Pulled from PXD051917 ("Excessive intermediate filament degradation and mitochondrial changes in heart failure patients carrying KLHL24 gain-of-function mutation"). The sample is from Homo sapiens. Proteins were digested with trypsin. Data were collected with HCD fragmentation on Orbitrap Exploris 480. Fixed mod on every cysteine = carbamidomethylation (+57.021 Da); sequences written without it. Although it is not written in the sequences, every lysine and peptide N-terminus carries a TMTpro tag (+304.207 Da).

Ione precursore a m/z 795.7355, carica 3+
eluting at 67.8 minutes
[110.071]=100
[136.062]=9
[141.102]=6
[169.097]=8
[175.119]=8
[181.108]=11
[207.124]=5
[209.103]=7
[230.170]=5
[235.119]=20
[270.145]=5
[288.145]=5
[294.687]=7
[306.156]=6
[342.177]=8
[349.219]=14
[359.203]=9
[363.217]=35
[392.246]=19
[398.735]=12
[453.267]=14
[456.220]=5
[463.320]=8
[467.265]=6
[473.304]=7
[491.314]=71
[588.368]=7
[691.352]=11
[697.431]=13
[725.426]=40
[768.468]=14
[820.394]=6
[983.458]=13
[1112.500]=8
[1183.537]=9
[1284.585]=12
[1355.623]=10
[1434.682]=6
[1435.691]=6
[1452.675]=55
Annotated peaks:
y1 +R: 175.12
y3 +PS: 359.20
y6 +FAN: 691.35
y7 +E: 820.39
y8 +Y: 983.46
y9 +E: 1112.50
y10 +A: 1183.54
y11 +T: 1284.59
y12 +A: 1355.62
y13 +P: 1452.68
b1 +S: 392.25
b2 +V: 491.31
b3 +P: 588.37
b4 +H: 725.43
b4^2: 363.22
b5^2 +A: 398.74
b6^2 +H: 467.27
y3-17: 342.18
y4-17: 456.22
b2-18: 473.30
a2: 463.32
a4: 697.43
internal-PA-28: 141.10
internal-PA: 169.10
internal-HA-28: 181.11
internal-PH-28: 207.12
internal-HA: 209.10
internal-PH: 235.12
internal-PAT: 270.15
internal-PHA: 306.16
imm H: 110.07
Likeliest peptide: SVPHAHPATAEYEFANPSR
Reliability: 99%
Modified residues: only the fixed ones; Chemical formula: C100[13C]7H158N28[15N]2O32; Calculated monoisotopic mass: 2384.1834 Da; Precursor mass error: +0.5 ppm; Matched intensity: 87%; Bonds covered: 15 of 18; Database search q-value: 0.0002; From protein: Heat shock protein beta-2 (HSPB2, Q16082); Taxon: Homo sapiens; Neutral mass: 2384.185 Da; Stretches of unproven order: F14-N16, P17-S18